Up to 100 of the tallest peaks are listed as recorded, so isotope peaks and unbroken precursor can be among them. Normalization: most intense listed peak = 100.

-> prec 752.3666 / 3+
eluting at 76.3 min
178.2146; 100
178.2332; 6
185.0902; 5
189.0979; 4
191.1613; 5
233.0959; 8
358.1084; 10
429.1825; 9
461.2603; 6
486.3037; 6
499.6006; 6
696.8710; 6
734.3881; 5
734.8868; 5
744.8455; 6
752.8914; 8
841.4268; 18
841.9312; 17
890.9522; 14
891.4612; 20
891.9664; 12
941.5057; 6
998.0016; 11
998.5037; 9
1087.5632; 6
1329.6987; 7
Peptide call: EMDVVSQHK[+114.0429]SALLDFYMK - probable; alternatively EMDVVSQHKSALLDFYMK[+114.0429] - outside chance
Too few site-determining ions to place the modification firmly.
Modified residues: a diglycine remnant of ubiquitin on K9
Elemental formula: C99H155N25O31S2
Theoretical neutral mass: 2254.0762 Da
Precursor error: +0.8 ppm
Intensity explained: 42%
Source protein: Stalled ribosome sensor GCN1 (GCN1, Q92616)
Residues: 212-229
Precursor neutral mass: 2254.078 Da
Fragment matches, taking the likeliest candidate: 233.10: a2; 358.11: b3-H2O; 841.43: y13++; 841.93: y13++ isotope; 890.95: y14++; 891.46: y14++ isotope; 891.97: y14++ 2nd isotope; 998.00: y16++; 998.50: y16++ isotope; 1087.56: y9; 1329.70: y10

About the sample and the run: Species of origin: Homo sapiens. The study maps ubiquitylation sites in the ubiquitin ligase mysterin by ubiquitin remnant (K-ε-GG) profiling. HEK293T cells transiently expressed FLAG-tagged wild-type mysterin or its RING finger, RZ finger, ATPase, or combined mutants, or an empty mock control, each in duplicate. Conditions of this sample: strain: HEK293T; material: cells; extract: K-ε-GG ubiquitin remnant peptide enrichment. The proteins underwent trypsin digestion. Mass spectrometer: Orbitrap Fusion Lumos. Fragmentation method: HCD.